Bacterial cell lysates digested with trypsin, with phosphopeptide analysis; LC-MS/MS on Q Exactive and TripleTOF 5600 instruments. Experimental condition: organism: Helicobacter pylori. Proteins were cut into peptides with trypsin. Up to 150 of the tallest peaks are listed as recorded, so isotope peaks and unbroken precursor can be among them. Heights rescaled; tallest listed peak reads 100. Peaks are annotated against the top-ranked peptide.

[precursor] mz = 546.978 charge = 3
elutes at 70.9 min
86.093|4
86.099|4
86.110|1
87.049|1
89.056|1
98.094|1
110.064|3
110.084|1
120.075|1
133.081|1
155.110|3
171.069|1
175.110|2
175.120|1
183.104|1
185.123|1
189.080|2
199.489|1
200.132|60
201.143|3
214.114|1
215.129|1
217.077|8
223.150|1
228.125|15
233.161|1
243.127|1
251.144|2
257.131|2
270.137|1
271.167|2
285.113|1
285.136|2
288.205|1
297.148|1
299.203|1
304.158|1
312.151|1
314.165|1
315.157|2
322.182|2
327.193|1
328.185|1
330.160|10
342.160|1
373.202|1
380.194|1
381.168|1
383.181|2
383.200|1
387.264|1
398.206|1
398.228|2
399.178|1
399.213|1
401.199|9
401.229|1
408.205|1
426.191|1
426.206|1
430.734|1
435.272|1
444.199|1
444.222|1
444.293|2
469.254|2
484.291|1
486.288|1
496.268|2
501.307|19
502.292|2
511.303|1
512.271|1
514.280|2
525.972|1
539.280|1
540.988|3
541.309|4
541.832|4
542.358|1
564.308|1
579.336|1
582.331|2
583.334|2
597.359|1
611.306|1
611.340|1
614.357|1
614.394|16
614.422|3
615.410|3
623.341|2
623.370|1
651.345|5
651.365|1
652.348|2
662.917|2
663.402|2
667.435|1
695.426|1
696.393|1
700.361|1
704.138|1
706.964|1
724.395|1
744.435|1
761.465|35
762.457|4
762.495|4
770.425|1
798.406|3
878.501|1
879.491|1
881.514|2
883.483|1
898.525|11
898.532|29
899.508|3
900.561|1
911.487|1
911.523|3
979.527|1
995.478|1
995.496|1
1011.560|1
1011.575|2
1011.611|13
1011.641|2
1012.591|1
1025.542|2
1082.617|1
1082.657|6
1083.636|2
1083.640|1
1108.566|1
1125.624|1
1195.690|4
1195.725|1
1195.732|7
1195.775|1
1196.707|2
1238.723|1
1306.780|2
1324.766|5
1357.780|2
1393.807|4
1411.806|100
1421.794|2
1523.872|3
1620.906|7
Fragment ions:
175.120 → y1
288.205 → y2
387.264 → y3
444.293 → y4
501.307 → y5
614.394 → y6
761.465 → y7
898.525 → y8
1011.611 → y9
1082.657 → y10
541.832 → y10++
1195.732 → y11
1324.766 → y12
662.917 → y12++
1411.806 → y13
228.125 → b2
315.157 → b3
444.199 → b4
878.501 → b8
1025.542 → b9
1195.690 → b11
271.167 → y2-NH3
484.291 → y5-NH3
597.359 → y6-NH3
744.435 → y7-NH3
881.514 → y8-NH3
1306.780 → y12-H2O
1393.807 → y13-H2O
297.148 → b3-H2O
426.191 → b4-H2O
539.280 → b5-H2O
430.734 → b8-H2O++
200.132 → a2
540.988 → precursor-H2O+++
541.309 → precursor-NH3+++
214.114 → int(GGV)
285.136 → int(HF)
312.151 → int(LSE-H2O)
314.165 → int(ELA)
322.182 → int(ALH)
330.160 → int(LSE)
401.199 → int(SELA)
435.272 → int(LALH)
469.254 → int(ALHF)
511.303 → int(LHFL)
762.457 → y7 isotope
Best hit: (cam)-GLSELALHFLGGVLR (weak)